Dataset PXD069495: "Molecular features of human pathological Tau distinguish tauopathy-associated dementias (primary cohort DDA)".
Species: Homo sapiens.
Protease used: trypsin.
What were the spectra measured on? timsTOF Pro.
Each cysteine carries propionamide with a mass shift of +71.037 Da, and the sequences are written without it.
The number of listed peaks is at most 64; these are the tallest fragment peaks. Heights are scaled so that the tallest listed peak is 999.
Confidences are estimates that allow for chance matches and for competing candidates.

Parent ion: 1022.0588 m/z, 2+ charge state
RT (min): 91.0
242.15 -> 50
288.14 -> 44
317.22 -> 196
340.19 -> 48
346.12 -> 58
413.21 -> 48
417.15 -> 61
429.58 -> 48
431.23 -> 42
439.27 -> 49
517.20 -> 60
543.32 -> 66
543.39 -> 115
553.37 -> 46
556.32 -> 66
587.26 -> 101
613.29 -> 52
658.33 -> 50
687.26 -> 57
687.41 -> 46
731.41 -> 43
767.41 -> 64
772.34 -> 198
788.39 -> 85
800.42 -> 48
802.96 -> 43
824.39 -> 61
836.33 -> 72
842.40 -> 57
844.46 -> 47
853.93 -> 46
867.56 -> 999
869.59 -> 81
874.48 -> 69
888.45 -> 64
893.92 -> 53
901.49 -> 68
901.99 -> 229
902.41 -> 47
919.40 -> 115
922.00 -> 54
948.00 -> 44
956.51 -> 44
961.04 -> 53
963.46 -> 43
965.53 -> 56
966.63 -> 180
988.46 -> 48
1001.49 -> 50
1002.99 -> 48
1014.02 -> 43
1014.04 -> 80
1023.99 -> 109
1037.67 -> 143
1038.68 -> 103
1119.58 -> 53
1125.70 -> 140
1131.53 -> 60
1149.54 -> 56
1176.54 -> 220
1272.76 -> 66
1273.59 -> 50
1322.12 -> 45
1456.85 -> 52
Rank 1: LQGGGCGQFSAVPLNLIGLK
Match probability: 0.99
PTMs: only the fixed ones; Elemental formula: C91H151N25O26S; Calculated monoisotopic mass: 2042.0983 Da; Mass error: +2.3 ppm; Cleavages seen: 13 of 19; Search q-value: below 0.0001; Protein: Phosphoserine aminotransferase (PSAT1, Q9Y617); Residues: 75-94; Cleavage: one end was not made by the enzyme
Peak labels:
m/z 242.15: b2+
m/z 317.22: y3+
m/z 346.12: GGGC internal
m/z 413.21: b5+
m/z 417.15: GCGQ internal
m/z 543.39: y5+
m/z 587.26: b6+
m/z 772.34: b8+
m/z 844.46: y16++
m/z 867.56: y8+
m/z 901.49: y18++
m/z 919.40: b9+
m/z 956.51: y19-H2O++
m/z 965.53: y19++
m/z 966.63: y9+
m/z 1037.67: y10+
m/z 1176.54: b12+
m/z 1273.59: b13+
m/z 1456.85: y14+